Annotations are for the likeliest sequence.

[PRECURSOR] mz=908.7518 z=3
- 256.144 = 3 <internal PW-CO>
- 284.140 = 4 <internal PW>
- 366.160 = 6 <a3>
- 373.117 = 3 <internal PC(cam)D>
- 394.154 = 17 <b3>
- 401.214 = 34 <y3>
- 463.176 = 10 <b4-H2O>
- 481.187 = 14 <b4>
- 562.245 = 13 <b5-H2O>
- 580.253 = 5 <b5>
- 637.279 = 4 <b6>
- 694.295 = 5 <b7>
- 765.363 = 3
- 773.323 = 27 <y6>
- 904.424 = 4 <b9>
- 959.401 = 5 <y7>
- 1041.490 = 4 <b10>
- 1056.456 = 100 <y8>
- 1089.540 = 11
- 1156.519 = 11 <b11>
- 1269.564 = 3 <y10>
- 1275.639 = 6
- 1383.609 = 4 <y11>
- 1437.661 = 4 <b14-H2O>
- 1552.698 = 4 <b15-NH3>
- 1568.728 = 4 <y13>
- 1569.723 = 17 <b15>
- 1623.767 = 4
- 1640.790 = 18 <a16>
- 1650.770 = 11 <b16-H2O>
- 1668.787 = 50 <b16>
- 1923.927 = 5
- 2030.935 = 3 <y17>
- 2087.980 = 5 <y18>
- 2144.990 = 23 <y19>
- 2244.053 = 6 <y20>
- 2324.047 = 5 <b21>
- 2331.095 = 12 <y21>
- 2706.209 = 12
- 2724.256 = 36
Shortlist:
1) C(pyrocam)LHSVGGPLHDGKNNVPWPC(cam)DPER (confidence 70%)
Neutral mass: 2723.234 Da

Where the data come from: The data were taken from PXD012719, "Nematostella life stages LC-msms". The sample was prepared from Nematostella vectensis. The digestion used trypsin. MS used: Q Exactive. Fragment m/z values are singly charged equivalents where a charge could be assigned, and as recorded otherwise.